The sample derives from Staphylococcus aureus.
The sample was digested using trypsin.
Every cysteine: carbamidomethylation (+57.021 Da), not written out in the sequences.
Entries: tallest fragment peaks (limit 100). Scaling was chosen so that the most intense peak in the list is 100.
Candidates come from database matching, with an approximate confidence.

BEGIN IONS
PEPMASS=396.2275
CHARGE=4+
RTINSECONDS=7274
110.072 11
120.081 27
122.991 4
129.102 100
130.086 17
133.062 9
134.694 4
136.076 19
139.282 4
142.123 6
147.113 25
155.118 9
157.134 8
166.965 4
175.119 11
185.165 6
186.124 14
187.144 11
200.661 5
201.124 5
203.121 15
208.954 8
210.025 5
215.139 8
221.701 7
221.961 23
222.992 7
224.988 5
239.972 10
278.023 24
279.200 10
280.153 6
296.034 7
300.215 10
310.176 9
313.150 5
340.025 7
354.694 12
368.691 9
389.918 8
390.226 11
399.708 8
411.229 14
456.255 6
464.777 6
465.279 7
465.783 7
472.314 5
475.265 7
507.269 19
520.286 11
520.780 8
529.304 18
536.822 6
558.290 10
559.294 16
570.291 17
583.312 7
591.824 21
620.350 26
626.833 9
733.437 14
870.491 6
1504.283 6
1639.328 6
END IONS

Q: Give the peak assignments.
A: 110.072 immonium H, 120.081 immonium F, 175.119 y1, 187.144 a2, 215.139 b2, 313.150 PNT internal, 465.279 THIL internal, 507.269 y4, 583.312 y10-NH3++, 591.824 y10++, 620.350 y5, 733.437 y6, 870.491 y7

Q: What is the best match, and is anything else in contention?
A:
- LTGKPNTHILNFAR [0.99]